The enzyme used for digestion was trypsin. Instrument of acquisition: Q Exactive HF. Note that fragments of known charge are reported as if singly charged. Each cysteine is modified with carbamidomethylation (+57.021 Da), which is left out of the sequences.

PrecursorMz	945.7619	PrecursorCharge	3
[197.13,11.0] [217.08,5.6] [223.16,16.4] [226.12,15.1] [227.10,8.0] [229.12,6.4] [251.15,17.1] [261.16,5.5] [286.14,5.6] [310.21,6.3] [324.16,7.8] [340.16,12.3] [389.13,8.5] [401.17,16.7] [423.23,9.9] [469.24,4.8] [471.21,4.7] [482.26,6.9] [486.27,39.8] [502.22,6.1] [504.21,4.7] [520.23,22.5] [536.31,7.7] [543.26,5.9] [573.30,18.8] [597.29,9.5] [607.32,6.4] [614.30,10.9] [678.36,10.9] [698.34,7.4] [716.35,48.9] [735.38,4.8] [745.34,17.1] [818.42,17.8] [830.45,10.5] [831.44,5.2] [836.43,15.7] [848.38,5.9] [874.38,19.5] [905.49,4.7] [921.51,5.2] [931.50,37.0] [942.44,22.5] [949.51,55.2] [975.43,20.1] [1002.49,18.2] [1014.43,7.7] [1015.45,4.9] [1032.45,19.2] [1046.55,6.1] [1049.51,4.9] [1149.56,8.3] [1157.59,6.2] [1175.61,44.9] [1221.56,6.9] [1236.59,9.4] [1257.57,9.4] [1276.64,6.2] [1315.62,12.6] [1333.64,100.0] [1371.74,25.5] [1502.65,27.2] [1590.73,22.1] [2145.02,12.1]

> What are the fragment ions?
| m/z | ion |
|---|---|
| 261.16 | y2 +NK |
| 486.27 | y4 +PQ |
| 573.30 | y5 +S |
| 830.45 | y8 +GSL |
| 1002.49 | y10 +GD |
| 1149.56 | y11 +F |
| 1236.59 | y12 +S |
| 1333.64 | y13 +P |
| 251.15 | b2 +HI |
| 543.26 | b4 +YE |
| 614.30 | b5 +A |
| 745.34 | b6 +M |
| 874.38 | b7 +E |
| 975.43 | b8 +T |
| 1032.45 | b9 +G |
| 1257.57 | b11 +PQ |
| 1502.65 | b13 +NM |
| 469.24 | y4-NH3 |
| 1315.62 | y13-H2O |
| 1014.43 | b9-H2O |
| 223.16 | a2 |
| 226.12 | int(PQ) |
| 340.16 | int(PQN) |
| 471.21 | int(PQNM) |
| 504.21 | int(PSFGD) |

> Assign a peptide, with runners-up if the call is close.
1. HIYEAMETGPQNMPSFGDGSLSPQNK [0.99]

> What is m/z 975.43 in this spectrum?
The peak at m/z 975.43 comes from b8, that is, the first 8 residues (HIYEAMET), charge 1+.

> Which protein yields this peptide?
Cytochrome bc1 complex cytochrome c subunit (qcrC, A0ABY3Z8J7), residues 184 to 209.

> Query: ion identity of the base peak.
The peak at m/z 1333.64 is the ion y13, which here means the last 13 residues (PSFGDGSLSPQNK), charge 1+.

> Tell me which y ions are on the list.
y2, y4, y5, y8, y10, y11, y12 and y13.